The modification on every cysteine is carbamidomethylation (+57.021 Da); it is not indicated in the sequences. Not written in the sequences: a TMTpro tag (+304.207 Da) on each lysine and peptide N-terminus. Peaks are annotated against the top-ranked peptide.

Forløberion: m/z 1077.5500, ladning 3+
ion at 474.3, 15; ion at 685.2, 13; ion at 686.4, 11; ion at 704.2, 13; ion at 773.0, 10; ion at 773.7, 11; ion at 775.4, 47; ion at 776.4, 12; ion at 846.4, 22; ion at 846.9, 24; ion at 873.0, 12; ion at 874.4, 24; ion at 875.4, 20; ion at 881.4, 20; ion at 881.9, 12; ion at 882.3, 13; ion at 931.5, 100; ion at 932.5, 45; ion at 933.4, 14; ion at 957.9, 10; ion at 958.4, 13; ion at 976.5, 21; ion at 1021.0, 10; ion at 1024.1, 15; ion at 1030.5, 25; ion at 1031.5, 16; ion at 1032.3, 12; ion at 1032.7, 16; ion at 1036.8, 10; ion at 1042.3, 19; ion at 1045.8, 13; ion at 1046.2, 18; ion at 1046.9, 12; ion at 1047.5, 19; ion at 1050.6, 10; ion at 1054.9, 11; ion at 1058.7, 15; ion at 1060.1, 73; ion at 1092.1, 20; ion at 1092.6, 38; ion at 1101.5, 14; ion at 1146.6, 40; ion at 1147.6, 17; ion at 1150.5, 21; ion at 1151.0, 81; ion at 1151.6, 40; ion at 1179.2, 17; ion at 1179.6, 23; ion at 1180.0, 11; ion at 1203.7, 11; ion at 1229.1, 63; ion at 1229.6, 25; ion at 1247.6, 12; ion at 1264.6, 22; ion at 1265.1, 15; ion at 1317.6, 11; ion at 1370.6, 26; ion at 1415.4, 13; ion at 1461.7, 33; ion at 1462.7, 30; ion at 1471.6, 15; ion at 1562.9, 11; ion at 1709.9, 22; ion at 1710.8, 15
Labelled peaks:
  474.3 y_4
  704.2 y_6
  775.4 y_7
  874.4 y_8
  931.5 y_9
  1030.5 y_10
  1317.6 y_13
  1092.6 y_21++
  976.5 b_6
  1047.5 b_7
  1146.6 b_8
  1247.6 b_9
  1461.7 b_11
  1562.9 b_12
  1709.9 b_13
  1151.0 b_19++
  1179.2 b_20++
  1229.1 b_21++
  1264.6 b_22++
  846.4 b_5-NH3
  1229.6 b_9-H2O
  1101.5 y_11 or b_18++
  776.4 y_7 iso1
  932.5 y_9 iso1
  1031.5 y_10 iso1
  1147.6 b_8 iso1
  1462.7 b_11 iso1
  1710.8 b_13 iso1
Possible peptides:
* TIDNDIAVTDVTFGFDTAVGVATEALDR: confident, 99%
Mods: only the fixed ones
Elemental formula: C135[13C]7H225N33[15N]2O50
Monoisotopic mass: 3229.6315 Da
Precursor error: -1.0 ppm
Explained intensity: 57%
Bond coverage: 14 of 27
Source protein: ATP-dependent 6-phosphofructokinase (pfkA, A0A291Q1J8)
Location: 125-152

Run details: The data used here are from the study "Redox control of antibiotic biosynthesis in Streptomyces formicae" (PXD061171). Sample origin: Streptomyces formicae. Recorded for this sample: material: whole-cell biomass; medium: SFM agar; time: 5 days growth. The digest was prepared with trypsin. Tandem mass spectra were obtained on Orbitrap Eclipse by means of CID fragmentation. Fragment masses are of low resolution, good to about 0.5 m/z.